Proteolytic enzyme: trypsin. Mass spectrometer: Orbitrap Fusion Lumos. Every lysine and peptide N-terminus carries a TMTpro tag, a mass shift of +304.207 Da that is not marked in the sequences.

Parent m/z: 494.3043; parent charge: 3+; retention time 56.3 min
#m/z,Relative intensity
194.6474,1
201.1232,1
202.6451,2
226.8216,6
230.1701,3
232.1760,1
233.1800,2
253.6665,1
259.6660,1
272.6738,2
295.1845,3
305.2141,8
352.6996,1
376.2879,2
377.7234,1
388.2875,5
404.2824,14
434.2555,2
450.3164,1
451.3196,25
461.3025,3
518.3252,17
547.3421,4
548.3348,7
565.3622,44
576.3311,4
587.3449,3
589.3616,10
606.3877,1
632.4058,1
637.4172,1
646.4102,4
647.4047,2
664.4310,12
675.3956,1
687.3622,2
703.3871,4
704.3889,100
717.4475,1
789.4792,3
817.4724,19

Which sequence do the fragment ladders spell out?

The precursor has m/z 494.3043 and charge 3+, which gives a neutral mass of 1479.891 Da.

y series, C-terminal end first, starting from the mass of water plus a proton (19.018):
y1 451.3196: +432.3018 = K(+304.21)
y2 565.3622: +114.0426 = N
y3 664.4310: +99.0688 = V
End of the y ladder to MH+: 816.47 = residues left unassigned

Start at 1.007 (a proton) and follow the b series from the N-terminus:
b1 404.2824: +403.2751 = V with the terminal +304.21
b2 518.3252: +114.0428 = N
b3 589.3616: +71.0364 = A
b4 704.3889: +115.0273 = D
b5 817.4724: +113.0835 = L/I
Step from the last b ion to MH+ less water: 645.42 = residues left unassigned

The peptide VNADIVNK is the match, with a theoretical mass of 1479.891 Da. Caveat: nothing in these steps tells L from I.

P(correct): 99%
Peak identities:
y1: 451.3196
y2: 565.3622
y3: 664.4310
b1: 404.2824
b2: 518.3252
b3: 589.3616
b4: 704.3889
b5: 817.4724
y2-NH3: 548.3348
y3-NH3: 647.4047
b4-NH3: 687.3622
a1: 376.2879
a5: 789.4792
cleaved tag: 305.2141